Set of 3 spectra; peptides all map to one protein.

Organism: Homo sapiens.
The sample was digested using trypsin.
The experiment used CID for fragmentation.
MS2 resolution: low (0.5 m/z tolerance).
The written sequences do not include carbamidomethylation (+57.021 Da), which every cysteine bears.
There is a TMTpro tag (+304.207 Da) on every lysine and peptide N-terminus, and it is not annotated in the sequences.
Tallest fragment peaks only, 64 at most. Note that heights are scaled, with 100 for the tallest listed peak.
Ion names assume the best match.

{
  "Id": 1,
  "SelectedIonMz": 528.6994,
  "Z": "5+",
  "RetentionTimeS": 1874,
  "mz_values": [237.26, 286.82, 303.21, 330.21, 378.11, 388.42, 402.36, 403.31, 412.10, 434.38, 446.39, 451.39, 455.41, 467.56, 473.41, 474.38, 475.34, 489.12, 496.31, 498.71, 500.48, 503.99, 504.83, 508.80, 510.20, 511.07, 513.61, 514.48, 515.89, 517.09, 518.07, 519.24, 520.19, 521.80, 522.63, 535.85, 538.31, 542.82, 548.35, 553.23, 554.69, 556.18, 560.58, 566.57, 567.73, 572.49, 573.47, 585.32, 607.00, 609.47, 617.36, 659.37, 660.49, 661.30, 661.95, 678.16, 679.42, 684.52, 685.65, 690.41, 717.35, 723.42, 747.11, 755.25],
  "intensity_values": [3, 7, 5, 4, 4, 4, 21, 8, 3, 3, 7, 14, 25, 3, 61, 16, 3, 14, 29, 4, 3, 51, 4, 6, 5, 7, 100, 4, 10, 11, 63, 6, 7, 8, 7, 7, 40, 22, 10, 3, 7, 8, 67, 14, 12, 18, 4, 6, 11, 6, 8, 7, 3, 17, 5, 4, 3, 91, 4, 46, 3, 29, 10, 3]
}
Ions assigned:
ion	m/z
y2	303.21
y3	402.36
y3 M+1	403.31
b1	434.38
y4-H2O	455.41
y4	473.41
y4 M+1	474.38
y9^2	518.07
a3	560.58
y10^2	566.57
y5	572.49
y5 M+1	573.47
b11^3	607.00
y6	659.37
y6 M+1	660.49
b12^3	661.30
b13^3	690.41
b14^3	723.42
b15^3	747.11
Best hit: EGPHTHLKPPDYSVAVQR [95%]

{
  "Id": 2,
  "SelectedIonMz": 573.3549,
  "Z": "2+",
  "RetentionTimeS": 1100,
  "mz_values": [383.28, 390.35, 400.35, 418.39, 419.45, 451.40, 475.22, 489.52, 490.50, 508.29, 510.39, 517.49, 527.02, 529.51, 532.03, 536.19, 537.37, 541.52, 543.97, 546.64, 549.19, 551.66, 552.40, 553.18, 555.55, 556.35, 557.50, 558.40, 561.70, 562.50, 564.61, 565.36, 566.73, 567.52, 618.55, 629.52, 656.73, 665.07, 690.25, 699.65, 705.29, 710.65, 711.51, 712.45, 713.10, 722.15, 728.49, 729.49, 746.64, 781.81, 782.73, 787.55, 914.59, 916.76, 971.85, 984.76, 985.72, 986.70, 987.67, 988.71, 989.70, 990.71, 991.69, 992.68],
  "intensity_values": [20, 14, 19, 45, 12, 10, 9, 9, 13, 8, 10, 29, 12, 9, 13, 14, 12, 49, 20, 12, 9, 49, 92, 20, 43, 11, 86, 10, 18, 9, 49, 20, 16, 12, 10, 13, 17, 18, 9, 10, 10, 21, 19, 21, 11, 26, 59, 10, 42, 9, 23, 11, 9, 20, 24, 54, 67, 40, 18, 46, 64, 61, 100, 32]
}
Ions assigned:
ion	m/z
y3-NH3	383.28
a1	390.35
y3	400.35
b1	418.39
b1 M+1	419.45
a2	489.52
b2	517.49
precursor-H2O^2	564.61
b3	618.55
y5	629.52
y6	728.49
y6 M+1	729.49
b4	746.64
Best hit: IVTQPQR [90%]

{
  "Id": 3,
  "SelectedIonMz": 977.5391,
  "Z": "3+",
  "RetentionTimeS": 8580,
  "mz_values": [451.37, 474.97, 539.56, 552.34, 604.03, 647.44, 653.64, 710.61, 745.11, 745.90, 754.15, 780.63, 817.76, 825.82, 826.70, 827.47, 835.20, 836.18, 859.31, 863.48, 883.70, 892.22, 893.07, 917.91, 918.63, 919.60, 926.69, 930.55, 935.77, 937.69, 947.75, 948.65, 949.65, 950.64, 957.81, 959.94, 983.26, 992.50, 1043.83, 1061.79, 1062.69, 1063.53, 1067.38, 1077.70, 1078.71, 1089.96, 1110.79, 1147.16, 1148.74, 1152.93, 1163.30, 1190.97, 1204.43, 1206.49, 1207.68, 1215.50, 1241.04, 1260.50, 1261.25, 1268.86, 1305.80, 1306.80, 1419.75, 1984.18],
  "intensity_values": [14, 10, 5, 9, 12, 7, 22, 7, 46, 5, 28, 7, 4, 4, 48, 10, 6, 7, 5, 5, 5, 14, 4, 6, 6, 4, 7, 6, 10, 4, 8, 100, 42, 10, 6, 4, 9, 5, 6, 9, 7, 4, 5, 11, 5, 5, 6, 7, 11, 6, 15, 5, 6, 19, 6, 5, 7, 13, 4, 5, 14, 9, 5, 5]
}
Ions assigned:
ion	m/z
y1	451.37
y6^2	474.97
y2	552.34
b8^2	604.03
b9^2	653.64
b10^2	710.61
b11-H2O^2	745.11
b11^2	754.15
y4	780.63
b12-H2O^2	826.70
b5	863.48
b13^2	892.22
y14-H2O^2	918.63
b14-H2O^2	926.69
y6-H2O	930.55
b14^2	935.77
y6	948.65
y6 M+1	949.65
b15-H2O^2	983.26
y7-H2O	1043.83
y7	1061.79
y7 M+1	1062.69
b7	1077.70
b7 M+1	1078.71
y8	1148.74
b8	1206.49
b8 M+1	1207.68
b9	1305.80
b9 M+1	1306.80
b10	1419.75
Best hit: QTITDDVEVNSYLSLPADLTK [99%]

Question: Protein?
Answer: Rap guanine nucleotide exchange factor 6 (RAPGEF6, Q8TEU7).